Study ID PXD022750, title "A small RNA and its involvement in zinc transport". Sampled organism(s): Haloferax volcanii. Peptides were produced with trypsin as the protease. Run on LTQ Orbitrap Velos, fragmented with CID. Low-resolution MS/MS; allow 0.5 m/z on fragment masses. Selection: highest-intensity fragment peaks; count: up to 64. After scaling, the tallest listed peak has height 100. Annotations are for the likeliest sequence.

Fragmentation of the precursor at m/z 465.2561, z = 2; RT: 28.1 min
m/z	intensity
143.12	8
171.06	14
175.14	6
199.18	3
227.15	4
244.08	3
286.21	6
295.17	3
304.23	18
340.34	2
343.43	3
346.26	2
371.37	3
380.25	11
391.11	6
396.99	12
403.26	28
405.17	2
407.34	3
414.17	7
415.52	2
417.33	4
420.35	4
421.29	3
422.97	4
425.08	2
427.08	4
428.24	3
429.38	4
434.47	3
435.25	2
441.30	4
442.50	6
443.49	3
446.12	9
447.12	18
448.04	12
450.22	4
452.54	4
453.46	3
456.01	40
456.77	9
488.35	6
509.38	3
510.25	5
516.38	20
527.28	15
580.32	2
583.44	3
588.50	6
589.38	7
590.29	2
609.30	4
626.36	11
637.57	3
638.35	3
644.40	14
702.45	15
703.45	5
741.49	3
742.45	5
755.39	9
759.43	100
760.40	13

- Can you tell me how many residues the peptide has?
  The peptide has 8 residues.

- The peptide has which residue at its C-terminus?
  The residue is arginine (R).

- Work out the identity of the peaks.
    175.14 y1+
  304.23 y2+
  403.26 y3+
  516.38 y4+
  644.40 y5+
  759.43 y6+
  380.25 y6++
  171.06 b2+
  414.17 b4+
  527.28 b5+
  626.36 b6+
  755.39 b7+
  741.49 y6-H2O+
  509.38 b5-H2O+
  510.25 b5-NH3+
  609.30 b6-NH3+
  143.12 a2+
  456.01 precursor-H2O++
  760.40 y6+ isotope

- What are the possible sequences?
  AVDQLVER
Estimated probability: 99%